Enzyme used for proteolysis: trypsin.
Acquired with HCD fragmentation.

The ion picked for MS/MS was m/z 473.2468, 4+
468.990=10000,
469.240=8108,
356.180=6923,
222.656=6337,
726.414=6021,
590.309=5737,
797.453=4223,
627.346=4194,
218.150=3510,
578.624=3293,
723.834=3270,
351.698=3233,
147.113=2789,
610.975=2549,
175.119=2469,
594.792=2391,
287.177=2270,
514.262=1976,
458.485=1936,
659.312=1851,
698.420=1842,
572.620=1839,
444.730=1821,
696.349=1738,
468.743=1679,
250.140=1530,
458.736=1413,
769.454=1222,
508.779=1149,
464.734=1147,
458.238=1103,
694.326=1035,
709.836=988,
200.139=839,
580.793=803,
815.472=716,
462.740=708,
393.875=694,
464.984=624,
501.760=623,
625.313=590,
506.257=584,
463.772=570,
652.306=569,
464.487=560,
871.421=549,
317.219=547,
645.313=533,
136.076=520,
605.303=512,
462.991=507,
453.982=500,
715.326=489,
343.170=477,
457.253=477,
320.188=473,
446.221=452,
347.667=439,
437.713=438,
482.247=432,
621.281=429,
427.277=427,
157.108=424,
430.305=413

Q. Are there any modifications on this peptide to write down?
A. No, there is none to report.

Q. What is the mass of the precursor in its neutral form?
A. (m/z − 1.00728) × 4 = 1888.958 Da.

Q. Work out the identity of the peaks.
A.
* 468.990 = prec-NH3++++
* 469.240 = prec-NH3++++ iso1
* 356.180 = b6++
* 222.656 = y3++
* 590.309 = y9++
* 578.624 = y14+++
* 723.834 = b12++
* 351.698 = y5++
* 175.119 = y1
* 594.792 = b10++
* 287.177 = y4++
* 659.312 = b11++
* 572.620 = b14+++
* 444.730 = y7++
* 696.349 = y11++
* 468.743 = prec-H2O++++
* 250.140 = b4++
* 508.779 = y8++
* 694.326 = b6-NH3
* 393.875 = y9+++
* 501.760 = b8++
* 871.421 = y7-NH3
* 136.076 = immonium Y
* 715.326 = b12-NH3++
* 343.170 = b3
* 347.667 = b6-NH3++
* 437.713 = b7++
* 482.247 = b4-NH3
* 427.277 = y3-NH3
* 157.108 = y1-H2O

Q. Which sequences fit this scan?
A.
1) RGERPDYKGEEELRR, 99%

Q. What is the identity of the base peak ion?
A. At m/z 468.990 the ion is prec-NH3++++, which denotes the whole peptide after loss of ammonia.

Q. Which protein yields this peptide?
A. Serine/arginine repetitive matrix protein 2 (SRRM2, Q9UQ35), residues 30 to 44.

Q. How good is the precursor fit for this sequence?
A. Error in ppm: +4.1 (calculated m/z 473.2449).